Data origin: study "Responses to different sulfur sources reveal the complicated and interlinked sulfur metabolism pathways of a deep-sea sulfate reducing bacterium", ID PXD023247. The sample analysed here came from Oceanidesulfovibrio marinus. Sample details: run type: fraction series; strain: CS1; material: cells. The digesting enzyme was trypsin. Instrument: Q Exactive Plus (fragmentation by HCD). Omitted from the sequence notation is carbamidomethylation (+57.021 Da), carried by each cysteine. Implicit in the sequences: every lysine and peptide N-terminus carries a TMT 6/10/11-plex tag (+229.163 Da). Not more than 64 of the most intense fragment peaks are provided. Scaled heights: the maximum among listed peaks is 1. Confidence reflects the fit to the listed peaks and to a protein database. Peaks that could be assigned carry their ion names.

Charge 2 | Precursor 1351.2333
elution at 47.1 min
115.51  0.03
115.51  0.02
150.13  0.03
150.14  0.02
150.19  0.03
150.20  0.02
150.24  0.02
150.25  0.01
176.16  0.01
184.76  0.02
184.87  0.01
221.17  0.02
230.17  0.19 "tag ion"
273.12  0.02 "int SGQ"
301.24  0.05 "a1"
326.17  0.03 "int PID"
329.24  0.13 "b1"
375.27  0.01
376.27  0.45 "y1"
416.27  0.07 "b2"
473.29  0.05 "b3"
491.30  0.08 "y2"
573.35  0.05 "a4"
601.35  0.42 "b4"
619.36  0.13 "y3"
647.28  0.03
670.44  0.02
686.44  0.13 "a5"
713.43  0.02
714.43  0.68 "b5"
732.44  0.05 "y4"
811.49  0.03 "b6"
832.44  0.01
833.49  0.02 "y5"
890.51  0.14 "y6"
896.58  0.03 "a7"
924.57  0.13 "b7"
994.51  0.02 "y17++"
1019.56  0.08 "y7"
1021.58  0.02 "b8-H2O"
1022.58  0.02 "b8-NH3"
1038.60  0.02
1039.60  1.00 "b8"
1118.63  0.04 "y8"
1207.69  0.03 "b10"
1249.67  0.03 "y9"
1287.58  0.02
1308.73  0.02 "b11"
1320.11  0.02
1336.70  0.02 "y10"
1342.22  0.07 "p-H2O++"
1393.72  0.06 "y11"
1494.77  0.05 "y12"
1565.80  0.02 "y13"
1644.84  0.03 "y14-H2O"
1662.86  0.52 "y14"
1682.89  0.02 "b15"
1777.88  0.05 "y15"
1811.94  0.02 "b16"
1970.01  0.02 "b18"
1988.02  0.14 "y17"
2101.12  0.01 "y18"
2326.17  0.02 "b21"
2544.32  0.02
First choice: VSGQLPIDPATGSMVEGTIQDK (prob. 0.99)
Molecular formula: C111[13C]8H199N27[15N]2O39S; Calculated mass: 2700.4410 Da; Mass error: +4.1 ppm; Measured neutral mass: 2700.452 Da